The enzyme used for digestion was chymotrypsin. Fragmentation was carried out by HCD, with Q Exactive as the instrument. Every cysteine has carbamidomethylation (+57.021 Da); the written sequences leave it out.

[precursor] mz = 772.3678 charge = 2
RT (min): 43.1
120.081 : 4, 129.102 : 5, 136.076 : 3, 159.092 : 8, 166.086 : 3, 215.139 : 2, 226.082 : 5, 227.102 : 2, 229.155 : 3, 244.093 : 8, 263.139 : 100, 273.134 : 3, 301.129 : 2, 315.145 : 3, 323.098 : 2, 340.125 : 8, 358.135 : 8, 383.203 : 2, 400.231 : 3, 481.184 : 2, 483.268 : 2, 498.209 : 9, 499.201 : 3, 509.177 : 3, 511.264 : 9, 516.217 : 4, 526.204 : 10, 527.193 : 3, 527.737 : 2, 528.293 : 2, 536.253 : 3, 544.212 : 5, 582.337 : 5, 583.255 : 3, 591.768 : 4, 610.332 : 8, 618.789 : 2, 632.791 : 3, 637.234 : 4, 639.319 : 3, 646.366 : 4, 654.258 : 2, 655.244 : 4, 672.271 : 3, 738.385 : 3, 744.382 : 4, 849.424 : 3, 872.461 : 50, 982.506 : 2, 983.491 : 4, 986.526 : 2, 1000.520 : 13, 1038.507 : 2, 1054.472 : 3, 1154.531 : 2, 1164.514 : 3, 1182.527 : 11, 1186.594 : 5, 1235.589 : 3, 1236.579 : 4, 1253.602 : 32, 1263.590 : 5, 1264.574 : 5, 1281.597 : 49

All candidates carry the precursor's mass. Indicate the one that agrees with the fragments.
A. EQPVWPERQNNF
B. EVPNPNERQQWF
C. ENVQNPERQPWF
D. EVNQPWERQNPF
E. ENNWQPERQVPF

ENNWQPERQVPF, option E. Matching the b and y ions to the spectrum gives 1 for A, 1 for B, 2 for C, 3 for D and 15 for E.

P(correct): 0.99
Peaks accounted for:
- 120.081: immonium F
- 159.092: immonium W
- 166.086: y1
- 226.082: b2-H2O
- 227.102: int. PE
- 244.093: b2
- 263.139: y2
- 273.134: int. NW-CO
- 301.129: int. NW
- 315.145: int. WQ
- 340.125: b3-H2O
- 358.135: b3
- 383.203: int. PER
- 511.264: int. QPER
- 516.217: a4
- 526.204: b4-H2O
- 527.193: b4-NH3
- 527.737: b8^2
- 544.212: b4
- 583.255: b9-NH3^2
- 591.768: b9^2
- 610.332: int. PERQV
- 632.791: b10-NH3^2
- 646.366: y5
- 654.258: b5-H2O
- 655.244: b5-NH3
- 672.271: b5
- 872.461: y7
- 982.506: y8-H2O
- 983.491: y8-NH3
- 1000.520: y8
- 1054.472: b8
- 1154.531: a9
- 1164.514: b9-H2O
- 1182.527: b9
- 1186.594: y9
- 1253.602: a10
- 1263.590: b10-H2O
- 1264.574: b10-NH3
- 1281.597: b10